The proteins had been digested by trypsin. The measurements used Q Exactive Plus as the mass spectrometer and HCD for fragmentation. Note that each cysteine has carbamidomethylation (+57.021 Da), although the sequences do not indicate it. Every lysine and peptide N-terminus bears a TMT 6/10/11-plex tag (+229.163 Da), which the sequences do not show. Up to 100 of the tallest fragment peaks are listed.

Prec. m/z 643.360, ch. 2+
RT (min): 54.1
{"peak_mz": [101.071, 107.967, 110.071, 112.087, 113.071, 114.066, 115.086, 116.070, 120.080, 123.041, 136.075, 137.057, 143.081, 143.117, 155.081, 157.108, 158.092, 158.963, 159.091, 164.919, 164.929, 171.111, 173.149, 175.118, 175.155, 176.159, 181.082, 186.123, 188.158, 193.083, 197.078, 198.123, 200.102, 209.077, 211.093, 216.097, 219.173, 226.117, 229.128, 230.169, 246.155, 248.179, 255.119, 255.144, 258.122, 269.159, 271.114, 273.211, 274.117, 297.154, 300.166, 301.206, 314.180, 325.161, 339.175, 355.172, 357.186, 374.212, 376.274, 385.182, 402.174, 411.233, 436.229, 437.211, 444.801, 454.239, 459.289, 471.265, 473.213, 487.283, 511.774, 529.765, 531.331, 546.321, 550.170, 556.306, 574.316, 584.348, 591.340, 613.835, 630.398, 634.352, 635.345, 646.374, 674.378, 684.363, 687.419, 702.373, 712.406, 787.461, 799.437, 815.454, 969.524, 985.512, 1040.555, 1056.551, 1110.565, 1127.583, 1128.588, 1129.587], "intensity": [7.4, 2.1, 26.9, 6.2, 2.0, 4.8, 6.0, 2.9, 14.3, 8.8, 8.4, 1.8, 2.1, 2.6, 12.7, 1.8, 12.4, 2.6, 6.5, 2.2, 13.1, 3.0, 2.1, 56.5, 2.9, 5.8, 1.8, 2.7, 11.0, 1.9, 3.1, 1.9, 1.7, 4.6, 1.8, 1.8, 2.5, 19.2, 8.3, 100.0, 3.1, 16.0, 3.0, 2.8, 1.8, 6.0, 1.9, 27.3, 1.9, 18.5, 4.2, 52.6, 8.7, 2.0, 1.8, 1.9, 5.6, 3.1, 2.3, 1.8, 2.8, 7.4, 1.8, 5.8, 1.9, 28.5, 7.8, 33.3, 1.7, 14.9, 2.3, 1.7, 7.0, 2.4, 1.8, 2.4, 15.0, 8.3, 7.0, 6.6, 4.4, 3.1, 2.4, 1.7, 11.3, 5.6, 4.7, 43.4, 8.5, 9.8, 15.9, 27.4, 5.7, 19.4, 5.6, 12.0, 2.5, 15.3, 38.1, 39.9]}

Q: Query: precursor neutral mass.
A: 1284.705 Da, from (m/z − 1.00728) × 2.

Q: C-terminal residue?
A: The residue is arginine (R).

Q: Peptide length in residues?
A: Peptide length = 10 residues.

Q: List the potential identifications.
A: AWSQLPGAAR
Match probability: 99%
Not ruled out: none in contention

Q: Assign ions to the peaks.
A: y1 at 175.118, y2 at 246.155, y4 at 374.212, y5 at 471.265, y6 at 584.348, y7 at 712.406, y8 at 799.437, y9 at 985.512, b1 at 301.206, b2 at 487.283, b3 at 574.316, b4 at 702.373, b5 at 815.454, b7 at 969.524, y1-H2O at 157.108, y1-NH3 at 158.092, y2-NH3 at 229.128, y3-NH3 at 300.166, y4-NH3 at 357.186, y5-NH3 at 454.239, b3-H2O at 556.306, b4-H2O at 684.363, a1 at 273.211, a2 at 459.289, a3 at 546.321, a4 at 674.378, a5 at 787.461, p-H2O++ at 634.352, internal AA-CO at 115.086, internal AA at 143.081, internal PG at 155.081, internal GAA at 200.102, internal SQ at 216.097, internal PGA at 226.117, internal WS at 274.117, internal PGAA at 297.154, internal WSQ at 402.174, imm Q at 101.071, imm R-NH3 at 112.087, imm W at 159.091, whole tag at 230.169

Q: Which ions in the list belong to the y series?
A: y1, y2, y4, y5, y6, y7, y8 and y9.

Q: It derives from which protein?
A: Aldehyde dehydrogenase family 16 member A1 (Aldh16a1, Q571I9), residues 92 to 101.

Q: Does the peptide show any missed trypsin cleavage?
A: Missed cleavages: none.

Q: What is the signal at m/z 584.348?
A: m/z 584.348 is assigned as y6, that is, the last 6 residues (LPGAAR), charge 1+.